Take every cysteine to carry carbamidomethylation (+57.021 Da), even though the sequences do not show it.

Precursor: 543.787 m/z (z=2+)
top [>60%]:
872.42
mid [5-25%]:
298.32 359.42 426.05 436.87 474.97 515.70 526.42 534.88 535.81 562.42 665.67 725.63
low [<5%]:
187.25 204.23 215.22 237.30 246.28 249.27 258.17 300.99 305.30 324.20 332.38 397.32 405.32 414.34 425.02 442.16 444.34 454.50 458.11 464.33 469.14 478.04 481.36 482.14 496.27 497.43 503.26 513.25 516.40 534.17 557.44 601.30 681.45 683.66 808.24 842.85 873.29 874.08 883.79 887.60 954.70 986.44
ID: TLFYNMIGK
Estimated confidence: very likely, 90%
Monoisotopic mass: 1085.5580 Da; Matched intensity: 49%; Cleavages seen: 4 of 8; Cleavage: one end was not made by the enzyme; Order taken from the database: T1-L2, N5-I7, G8-K9
Peak labels:
872.42 y7
562.42 y5
725.63 y6
436.87 y7^2
534.88 precursor-H2O^2
873.29 y7 M+1
204.23 y2
215.22 b2

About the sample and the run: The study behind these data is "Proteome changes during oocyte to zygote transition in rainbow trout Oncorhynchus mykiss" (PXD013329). Species: Oncorhynchus mykiss. Sample details: material: egg; extract: 1% SDS lysate, in-gel trypsin digest. Digest: trypsin. The peptide ions were fragmented by CID; the mass spectrometer was LTQ Orbitrap Elite. The fragment scans are low resolution (about ±0.5 m/z).